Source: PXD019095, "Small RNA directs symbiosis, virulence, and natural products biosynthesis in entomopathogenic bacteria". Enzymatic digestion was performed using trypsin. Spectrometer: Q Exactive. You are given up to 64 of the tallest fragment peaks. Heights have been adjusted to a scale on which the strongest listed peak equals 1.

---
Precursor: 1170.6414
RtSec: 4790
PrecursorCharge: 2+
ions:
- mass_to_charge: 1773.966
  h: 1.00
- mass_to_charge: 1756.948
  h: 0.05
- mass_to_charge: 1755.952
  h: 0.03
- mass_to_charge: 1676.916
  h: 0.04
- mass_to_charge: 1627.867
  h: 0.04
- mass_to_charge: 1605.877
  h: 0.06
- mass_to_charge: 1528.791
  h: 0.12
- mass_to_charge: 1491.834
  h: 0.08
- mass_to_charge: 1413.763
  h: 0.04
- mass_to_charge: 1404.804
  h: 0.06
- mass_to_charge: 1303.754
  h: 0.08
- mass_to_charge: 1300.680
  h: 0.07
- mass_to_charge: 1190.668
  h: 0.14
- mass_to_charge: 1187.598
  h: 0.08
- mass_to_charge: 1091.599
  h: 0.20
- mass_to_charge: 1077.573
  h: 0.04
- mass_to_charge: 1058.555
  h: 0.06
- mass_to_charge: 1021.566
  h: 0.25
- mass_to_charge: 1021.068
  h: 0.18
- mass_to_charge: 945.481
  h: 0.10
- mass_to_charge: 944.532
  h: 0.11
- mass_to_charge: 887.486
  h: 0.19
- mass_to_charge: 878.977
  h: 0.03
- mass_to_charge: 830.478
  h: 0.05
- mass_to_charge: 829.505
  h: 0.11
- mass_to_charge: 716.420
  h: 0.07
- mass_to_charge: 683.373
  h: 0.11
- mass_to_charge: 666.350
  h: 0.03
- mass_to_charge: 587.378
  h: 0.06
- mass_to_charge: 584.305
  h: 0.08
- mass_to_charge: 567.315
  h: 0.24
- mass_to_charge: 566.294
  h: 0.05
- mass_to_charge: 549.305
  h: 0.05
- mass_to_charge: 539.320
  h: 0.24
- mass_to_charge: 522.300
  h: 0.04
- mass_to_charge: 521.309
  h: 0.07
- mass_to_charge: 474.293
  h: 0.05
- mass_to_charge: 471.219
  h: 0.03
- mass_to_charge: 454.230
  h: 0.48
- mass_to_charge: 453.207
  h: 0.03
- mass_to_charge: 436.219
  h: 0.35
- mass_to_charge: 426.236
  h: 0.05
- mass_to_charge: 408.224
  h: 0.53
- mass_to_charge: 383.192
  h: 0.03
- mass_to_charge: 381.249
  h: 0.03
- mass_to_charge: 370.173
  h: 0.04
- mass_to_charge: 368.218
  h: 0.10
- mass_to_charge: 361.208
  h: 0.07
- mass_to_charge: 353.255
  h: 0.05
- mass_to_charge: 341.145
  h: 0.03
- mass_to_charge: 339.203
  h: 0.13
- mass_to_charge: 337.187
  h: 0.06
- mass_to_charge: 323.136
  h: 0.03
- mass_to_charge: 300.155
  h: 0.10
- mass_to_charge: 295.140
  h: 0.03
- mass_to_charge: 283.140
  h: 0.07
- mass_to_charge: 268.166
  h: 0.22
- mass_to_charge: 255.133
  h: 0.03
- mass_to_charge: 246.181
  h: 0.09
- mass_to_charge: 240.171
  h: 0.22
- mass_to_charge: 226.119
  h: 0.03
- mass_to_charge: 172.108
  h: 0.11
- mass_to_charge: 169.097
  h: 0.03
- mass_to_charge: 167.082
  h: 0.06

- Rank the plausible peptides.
  ADLPGIPANSTLVFDIELLDVK
Reliability: almost certain, 99%

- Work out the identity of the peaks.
  169.097 -> PA internal | 246.181 -> y2 | 268.166 -> LPG internal | 283.140 -> PAN internal | 300.155 -> b3 | 339.203 -> GIPA internal | 361.208 -> y3 | 370.173 -> PANS internal | 381.249 -> LPGI internal | 383.192 -> DLPG internal | 426.236 -> a5 | 436.219 -> b5-H2O | 454.230 -> b5 | 471.219 -> PANST internal | 474.293 -> y4 | 539.320 -> a6 | 549.305 -> b6-H2O | 567.315 -> b6 | 584.305 -> PANSTL internal | 587.378 -> y5 | 716.420 -> y6 | 829.505 -> y7 | 878.977 -> y16-NH3^2 | 887.486 -> y16^2 | 944.532 -> y8 | 1021.068 -> y19^2 | 1021.566 -> y19^2+i | 1091.599 -> y9 | 1190.668 -> y10 | 1303.754 -> y11 | 1404.804 -> y12 | 1491.834 -> y13 | 1605.877 -> y14 | 1676.916 -> y15 | 1755.952 -> y16-H2O | 1756.948 -> y16-NH3 | 1773.966 -> y16

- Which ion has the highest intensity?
  The peak at m/z 1773.966 comes from y16, that is, the last 16 residues (PANSTLVFDIELLDVK), charge 1+.

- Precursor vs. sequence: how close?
  By calculation the m/z is 1170.6385, which means an error of +2.5 ppm.

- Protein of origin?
  Peptidyl-prolyl cis-trans isomerase (fkpA, A0A6L9JSC1), residues 227 to 248.